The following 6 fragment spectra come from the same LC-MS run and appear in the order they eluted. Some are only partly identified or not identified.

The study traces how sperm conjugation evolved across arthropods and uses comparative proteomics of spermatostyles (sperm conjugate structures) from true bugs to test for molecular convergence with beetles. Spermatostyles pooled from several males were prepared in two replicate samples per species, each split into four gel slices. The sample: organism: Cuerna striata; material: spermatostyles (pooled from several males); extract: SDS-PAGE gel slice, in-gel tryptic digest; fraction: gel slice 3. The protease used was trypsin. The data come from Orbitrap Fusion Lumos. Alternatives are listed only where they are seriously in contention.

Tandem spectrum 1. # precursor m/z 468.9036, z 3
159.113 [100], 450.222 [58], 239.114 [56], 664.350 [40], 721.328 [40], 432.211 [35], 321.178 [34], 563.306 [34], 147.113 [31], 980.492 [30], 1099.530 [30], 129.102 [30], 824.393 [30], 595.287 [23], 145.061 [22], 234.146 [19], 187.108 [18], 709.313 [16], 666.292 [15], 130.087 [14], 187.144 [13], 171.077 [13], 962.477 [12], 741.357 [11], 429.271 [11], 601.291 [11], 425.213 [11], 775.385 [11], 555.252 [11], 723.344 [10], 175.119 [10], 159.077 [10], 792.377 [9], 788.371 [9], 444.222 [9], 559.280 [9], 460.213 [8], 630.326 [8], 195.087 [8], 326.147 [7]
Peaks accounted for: no ion series assigned
Sequences that fit: no confident match
Neutral mass: 1403.689 Da

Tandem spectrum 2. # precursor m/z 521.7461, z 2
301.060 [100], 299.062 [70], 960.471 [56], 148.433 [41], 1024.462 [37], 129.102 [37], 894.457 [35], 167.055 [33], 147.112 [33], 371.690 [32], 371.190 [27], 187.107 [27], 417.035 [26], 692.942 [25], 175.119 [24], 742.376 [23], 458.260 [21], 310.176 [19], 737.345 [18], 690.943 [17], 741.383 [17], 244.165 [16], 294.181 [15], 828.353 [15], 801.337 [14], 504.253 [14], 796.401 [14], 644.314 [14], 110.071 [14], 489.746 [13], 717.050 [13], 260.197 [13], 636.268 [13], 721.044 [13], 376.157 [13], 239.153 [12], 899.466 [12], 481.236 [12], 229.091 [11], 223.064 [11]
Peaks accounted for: y1 at 147.112, y6 at 801.337, b5 at 636.268, y1-H2O at 129.102, y4-CH4SO at 458.260, y4-H2O at 504.253, y6-CH4SO at 737.345, precursor-CH4SO++ at 489.746
Sequences that fit:
1. QIQEDIM[Oxidation]K + a sodium ion in place of a proton (+21.982 Da) (site open) (confidence 0.40)
2. none of these (confidence 0.60)
Neutral mass: 1041.478 Da

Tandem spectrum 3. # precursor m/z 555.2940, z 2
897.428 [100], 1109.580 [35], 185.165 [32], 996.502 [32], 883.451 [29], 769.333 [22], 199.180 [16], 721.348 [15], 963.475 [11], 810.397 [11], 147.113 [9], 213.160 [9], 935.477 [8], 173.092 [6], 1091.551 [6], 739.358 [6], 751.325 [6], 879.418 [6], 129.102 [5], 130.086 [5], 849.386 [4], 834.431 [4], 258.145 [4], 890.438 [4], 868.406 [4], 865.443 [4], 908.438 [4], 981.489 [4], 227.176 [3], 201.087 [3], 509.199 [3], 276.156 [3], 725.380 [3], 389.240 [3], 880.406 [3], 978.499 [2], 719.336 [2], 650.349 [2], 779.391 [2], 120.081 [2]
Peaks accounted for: y1 at 147.113, y2 at 276.156, y3 at 389.240, y6 at 739.358, y7 at 810.397, y8 at 897.428, y9 at 996.502, b2 at 213.160, b7 at 721.348, b8 at 834.431, b9 at 963.475, y1-H2O at 129.102, y1-NH3 at 130.086, y2-H2O at 258.145, y8-H2O at 879.418, y8-NH3 at 880.406, a2 at 185.165, a9 at 935.477, precursor at 1109.580
Sequences that fit:
1. LVSAVNDIEK, carrying a sodium ion in place of a proton (+21.982 Da) at an undetermined site (confidence 0.90)
Neutral mass: 1108.573 Da

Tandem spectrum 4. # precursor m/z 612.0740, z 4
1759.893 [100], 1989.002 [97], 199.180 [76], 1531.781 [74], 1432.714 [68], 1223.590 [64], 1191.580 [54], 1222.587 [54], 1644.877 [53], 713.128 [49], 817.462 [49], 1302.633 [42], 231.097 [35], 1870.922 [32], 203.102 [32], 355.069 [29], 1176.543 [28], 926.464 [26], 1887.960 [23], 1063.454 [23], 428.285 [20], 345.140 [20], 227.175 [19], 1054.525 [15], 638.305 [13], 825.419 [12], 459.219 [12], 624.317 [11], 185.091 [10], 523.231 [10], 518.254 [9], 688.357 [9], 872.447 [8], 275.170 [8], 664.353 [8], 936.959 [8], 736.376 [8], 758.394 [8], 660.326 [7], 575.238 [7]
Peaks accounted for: y2 at 275.170, y4 at 518.254, y6 at 825.419, y7 at 926.464, y8 at 1054.525, y9 at 1191.580, y10++ at 660.326, y11 at 1432.714, y12 at 1531.781, y13 at 1644.877, y14 at 1759.893, y15 at 1887.960, y16 at 1989.002, b2 at 227.175, y15-NH3 at 1870.922, a2 at 199.180, internal TE-CO at 203.102, internal TE at 231.097, internal TQD at 345.140
Sequences that fit:
1. IITETQDIVLQHQTH[Carbamidomethyl]INEQK (confidence 0.55)
2. IITETQDIVLQHQTHINE[Carbamidomethyl]QK (confidence 0.10)
3. none of these (confidence 0.35)
Localization is not certain.
Neutral mass: 2444.267 Da

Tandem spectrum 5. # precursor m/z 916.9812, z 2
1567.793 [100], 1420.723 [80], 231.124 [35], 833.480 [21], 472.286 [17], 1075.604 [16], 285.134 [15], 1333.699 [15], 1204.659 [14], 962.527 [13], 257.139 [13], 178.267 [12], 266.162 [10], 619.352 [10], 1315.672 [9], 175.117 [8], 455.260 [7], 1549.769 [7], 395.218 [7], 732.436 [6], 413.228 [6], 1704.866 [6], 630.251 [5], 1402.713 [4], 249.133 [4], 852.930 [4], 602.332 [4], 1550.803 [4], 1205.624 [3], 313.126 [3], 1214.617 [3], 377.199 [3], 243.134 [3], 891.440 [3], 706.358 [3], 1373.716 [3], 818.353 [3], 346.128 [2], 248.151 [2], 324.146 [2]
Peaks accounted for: y1 at 175.117, y4 at 472.286, y5 at 619.352, y6 at 732.436, y7 at 833.480, y8 at 962.527, y9 at 1075.604, y10 at 1204.659, y11 at 1333.699, y12 at 1420.723, y13 at 1567.793, y14 at 1704.866, y14++ at 852.930, b2 at 266.162, b3 at 413.228, b10 at 1214.617, y4-NH3 at 455.260, y5-NH3 at 602.332, y11-H2O at 1315.672, y12-H2O at 1402.713, y13-H2O at 1549.769, b2-H2O at 248.151, b2-NH3 at 249.133, b3-H2O at 395.218, internal EL at 243.134, internal HF-CO at 257.139, internal HF at 285.134
Sequences that fit:
1. KHFSEELETLFPSIR (confidence 0.75)
2. none of these (confidence 0.25)
Neutral mass: 1831.948 Da

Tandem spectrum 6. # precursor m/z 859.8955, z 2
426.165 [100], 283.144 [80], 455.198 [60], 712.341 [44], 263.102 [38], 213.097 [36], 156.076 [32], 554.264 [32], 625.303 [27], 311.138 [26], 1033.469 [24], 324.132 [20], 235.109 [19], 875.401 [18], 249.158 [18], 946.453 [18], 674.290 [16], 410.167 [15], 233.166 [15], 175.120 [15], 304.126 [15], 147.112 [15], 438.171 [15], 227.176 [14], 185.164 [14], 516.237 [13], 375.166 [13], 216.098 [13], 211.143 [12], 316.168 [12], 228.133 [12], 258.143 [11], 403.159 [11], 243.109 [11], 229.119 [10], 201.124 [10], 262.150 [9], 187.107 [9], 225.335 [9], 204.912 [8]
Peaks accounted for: y1 at 156.076, y2 at 213.097, y4 at 455.198, y5 at 554.264, y6 at 625.303, y7 at 712.341, y8 at 875.401, y10 at 1033.469, b2 at 311.138, b3 at 426.165, y3-NH3 at 324.132, y4-NH3 at 438.171, a2 at 283.144, internal LS at 201.124, internal AY at 235.109, internal NQ at 243.109, internal SAV at 258.143, internal FD at 263.102, internal FDF at 410.167
Sequences that fit:
1. YFDFLSAYSAVNQGH (confidence 0.99)
Theoretical neutral mass: 1717.7736 Da; Explained intensity: 69%; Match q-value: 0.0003; Neutral mass: 1717.776 Da